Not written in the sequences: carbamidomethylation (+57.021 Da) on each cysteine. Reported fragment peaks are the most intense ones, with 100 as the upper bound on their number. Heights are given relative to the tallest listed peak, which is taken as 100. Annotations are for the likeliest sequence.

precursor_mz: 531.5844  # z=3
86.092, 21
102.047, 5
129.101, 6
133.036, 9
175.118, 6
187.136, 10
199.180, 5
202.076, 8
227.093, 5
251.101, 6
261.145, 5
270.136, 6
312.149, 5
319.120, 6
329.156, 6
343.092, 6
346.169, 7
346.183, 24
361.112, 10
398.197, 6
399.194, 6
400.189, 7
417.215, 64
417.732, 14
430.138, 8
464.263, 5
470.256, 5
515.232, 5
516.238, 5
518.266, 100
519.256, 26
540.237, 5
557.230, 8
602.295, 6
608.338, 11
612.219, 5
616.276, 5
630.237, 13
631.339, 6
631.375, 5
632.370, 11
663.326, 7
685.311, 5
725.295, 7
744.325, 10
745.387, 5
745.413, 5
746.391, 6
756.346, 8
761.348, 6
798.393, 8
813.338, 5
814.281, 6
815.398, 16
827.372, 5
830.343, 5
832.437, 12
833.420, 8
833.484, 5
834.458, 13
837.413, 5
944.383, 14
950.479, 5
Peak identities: y1 175.118; y3-NH3 329.156; y3 346.183; b3 361.112; y4-NH3 400.189; y4 417.215; y9-H2O++ 464.263; y5 518.266; b5-H2O 630.237; y6 631.339; y7 745.387; y8-NH3 815.398; b7-H2O 830.343; y8 832.437; b8-H2O 944.383
Top candidate: EACWTISNITAGNR (99%)
PTMs: only the fixed ones
Precursor mass error: -6.2 ppm
Matched intensity: 45%

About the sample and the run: Origin (species): Homo sapiens. Sample conditions: strain: induced pluripotent stem cell line 606A1, passage 46; material: cell lysate. Proteins were digested with trypsin. Measurements were performed with TripleTOF 5600 as the instrument.